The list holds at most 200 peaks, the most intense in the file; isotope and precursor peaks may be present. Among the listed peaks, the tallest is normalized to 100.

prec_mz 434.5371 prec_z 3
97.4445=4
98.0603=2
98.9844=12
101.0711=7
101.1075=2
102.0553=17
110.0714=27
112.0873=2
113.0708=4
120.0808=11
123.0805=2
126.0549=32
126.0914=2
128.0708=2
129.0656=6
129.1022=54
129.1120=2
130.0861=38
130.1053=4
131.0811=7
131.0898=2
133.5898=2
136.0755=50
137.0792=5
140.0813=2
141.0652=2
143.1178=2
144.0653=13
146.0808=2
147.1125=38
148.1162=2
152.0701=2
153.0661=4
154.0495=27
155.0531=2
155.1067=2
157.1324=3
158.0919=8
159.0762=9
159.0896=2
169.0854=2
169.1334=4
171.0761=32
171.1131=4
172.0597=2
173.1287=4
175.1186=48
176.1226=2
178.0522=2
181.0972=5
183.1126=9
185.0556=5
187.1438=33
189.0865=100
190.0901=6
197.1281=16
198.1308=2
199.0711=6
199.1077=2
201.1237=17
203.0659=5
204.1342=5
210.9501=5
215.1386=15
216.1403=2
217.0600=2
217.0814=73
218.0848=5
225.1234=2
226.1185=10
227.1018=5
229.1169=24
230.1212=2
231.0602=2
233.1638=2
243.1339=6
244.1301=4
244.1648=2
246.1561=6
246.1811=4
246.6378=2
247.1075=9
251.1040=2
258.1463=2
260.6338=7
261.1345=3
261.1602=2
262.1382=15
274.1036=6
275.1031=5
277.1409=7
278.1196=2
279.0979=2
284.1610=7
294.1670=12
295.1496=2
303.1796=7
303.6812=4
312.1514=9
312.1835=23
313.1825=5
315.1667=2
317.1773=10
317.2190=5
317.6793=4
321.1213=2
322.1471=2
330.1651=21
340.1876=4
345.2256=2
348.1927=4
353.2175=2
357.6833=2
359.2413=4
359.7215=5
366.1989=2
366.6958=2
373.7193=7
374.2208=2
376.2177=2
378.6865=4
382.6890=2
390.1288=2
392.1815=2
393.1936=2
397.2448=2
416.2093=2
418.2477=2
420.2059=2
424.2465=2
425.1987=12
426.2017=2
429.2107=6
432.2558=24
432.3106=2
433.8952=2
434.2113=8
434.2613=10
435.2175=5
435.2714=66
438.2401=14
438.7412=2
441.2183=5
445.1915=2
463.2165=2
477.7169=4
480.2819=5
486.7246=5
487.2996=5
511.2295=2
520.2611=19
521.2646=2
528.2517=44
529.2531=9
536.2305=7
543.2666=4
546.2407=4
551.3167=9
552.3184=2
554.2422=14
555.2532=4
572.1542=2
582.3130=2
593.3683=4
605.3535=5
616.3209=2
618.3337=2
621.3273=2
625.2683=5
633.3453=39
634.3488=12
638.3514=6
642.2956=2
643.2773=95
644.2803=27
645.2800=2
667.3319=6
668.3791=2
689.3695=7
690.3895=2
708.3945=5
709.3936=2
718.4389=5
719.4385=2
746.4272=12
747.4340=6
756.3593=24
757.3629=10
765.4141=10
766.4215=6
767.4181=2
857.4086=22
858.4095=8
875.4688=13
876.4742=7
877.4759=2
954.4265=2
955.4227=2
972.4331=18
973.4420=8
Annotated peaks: 189.0865 (a2+), 643.2773 (y5+), 217.0814 (b2+), 175.1186 (y1+), 528.2517 (y4+), 644.2803 (y5+ isotope), 110.0714 (immonium H), 756.3593 (y6+), 312.1835 (y2+), 857.4086 (y7+), 330.1651 (b3+), 972.4331 (y8+), 102.0553 (immonium E), 294.1670 (y2-H2O+), 757.3629 (y6+ isotope), 529.2531 (y4+ isotope), 312.1514 (b3-H2O+), 858.4095 (y7+ isotope), 158.0919 (y1-NH3+), 973.4420 (y8+ isotope), 190.0901 (a2+ isotope), 199.0711 (b2-H2O+), 429.2107 (y7++), 625.2683 (y5-H2O+), 441.2183 (y3+), 218.0848 (b2+ isotope), 486.7246 (y8++), 378.6865 (y6++), 543.2666 (y9++), 546.2407 (b5+), 477.7169 (y8-H2O++), 511.2295 (y4-NH3+), 955.4227 (y8-NH3+), 112.0873 (immonium R-NH3), 445.1915 (b4+), 954.4265 (y8-H2O+), 322.1471 (y5++), 645.2800 (y5+ 2nd isotope), 129.1120 (immonium R), 176.1226 (y1+ isotope), 295.1496 (y2-NH3+), 420.2059 (y7-H2O++)
Best hit: SELDTIDSQ[Deamidated]HR - 0.99
Chemical formula: C52H84N16O23
Monoisotopic mass: 1300.5895 Da
Cleavages seen: 9 of 10
Neutral mass: 1300.589 Da
Stretches of unproven order: S1-E2

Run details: Material from Mus musculus was analysed. Sample conditions: material: whole brain lysate immunoprecipitate; treatment: anti-Gαo IP, GTPγS; dose: 100 µM nucleotide; extract: gel plug in-gel tryptic digest. Proteins were digested with trypsin. Acquisition details: instrument Q Exactive Plus, fragmentation HCD.